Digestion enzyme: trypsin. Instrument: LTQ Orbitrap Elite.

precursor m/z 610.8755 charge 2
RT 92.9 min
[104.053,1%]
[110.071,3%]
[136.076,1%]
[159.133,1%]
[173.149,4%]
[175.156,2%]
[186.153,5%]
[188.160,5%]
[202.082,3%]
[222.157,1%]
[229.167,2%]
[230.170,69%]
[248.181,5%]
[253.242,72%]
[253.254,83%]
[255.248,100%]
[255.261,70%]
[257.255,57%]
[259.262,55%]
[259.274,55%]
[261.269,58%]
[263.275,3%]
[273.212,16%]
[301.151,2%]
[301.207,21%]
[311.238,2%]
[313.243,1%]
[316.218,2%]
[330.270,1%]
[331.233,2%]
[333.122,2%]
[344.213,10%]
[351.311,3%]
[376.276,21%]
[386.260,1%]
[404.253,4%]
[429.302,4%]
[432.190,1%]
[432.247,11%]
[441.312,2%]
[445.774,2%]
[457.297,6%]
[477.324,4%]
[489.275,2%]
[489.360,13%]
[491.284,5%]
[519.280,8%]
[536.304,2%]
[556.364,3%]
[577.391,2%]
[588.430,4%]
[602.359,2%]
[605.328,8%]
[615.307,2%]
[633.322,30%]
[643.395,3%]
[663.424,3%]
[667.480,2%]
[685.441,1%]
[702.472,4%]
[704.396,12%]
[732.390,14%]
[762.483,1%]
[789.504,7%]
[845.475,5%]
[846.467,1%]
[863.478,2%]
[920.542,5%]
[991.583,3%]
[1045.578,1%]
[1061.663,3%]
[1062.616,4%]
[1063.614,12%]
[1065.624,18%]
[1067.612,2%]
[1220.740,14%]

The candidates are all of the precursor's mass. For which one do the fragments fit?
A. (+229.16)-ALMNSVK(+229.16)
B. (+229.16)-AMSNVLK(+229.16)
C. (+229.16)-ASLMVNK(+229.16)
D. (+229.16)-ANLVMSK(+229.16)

B
Matching the b and y ions to the spectrum gives 4 for A, 12 for B, 4 for C and 4 for D.

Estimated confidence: near certain
Peak labels: 376.276 y1, 489.360 y2, 588.430 y3, 702.472 y4, 789.504 y5, 920.542 y6, 301.207 b1, 432.247 b2, 519.280 b3, 633.322 b4, 732.390 b5, 845.475 b6, 685.441 y4-NH3, 615.307 b4-H2O, 273.212 a1, 404.253 a2, 491.284 a3, 605.328 a4, 704.396 a5, 602.359 p-NH3(2+), 1220.740 p, 104.053 M immonium, 230.170 intact tag